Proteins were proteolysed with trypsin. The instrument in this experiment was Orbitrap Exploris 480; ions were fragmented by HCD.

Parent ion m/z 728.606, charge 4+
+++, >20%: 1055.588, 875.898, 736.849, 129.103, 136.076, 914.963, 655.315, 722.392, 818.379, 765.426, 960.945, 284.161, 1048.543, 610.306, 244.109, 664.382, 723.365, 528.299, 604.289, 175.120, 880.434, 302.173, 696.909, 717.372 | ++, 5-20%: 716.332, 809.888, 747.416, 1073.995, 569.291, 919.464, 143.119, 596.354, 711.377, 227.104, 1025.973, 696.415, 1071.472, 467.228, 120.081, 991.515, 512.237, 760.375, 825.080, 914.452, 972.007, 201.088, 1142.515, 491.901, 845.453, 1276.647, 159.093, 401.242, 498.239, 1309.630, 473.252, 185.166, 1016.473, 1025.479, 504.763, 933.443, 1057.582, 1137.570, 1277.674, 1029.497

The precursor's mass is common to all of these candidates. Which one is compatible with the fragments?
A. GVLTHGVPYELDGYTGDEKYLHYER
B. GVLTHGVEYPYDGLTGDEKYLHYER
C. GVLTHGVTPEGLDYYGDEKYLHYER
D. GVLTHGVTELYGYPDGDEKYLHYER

Candidate C.

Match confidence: 99%
Interpreted peaks: {"175.120": "y1", "467.228": "y3", "604.289": "y4", "717.372": "y5", "880.434": "y6", "504.763": "y7++", "1137.570": "y8", "569.291": "y8++", "1309.630": "y10", "655.315": "y10++", "736.849": "y11++", "818.379": "y12++", "875.898": "y13++", "960.945": "y15++", "1025.479": "y16++", "1073.995": "y17++", "716.332": "y17+++", "664.382": "b7", "765.426": "b8", "991.515": "b10", "1048.543": "b11", "1276.647": "b13", "1016.473": "b19++", "747.416": "b8-H2O", "129.103": "a2", "227.104": "internal-PE", "512.237": "internal-PEGLD", "136.076": "immonium Y", "1025.973": "y16++ 13C"}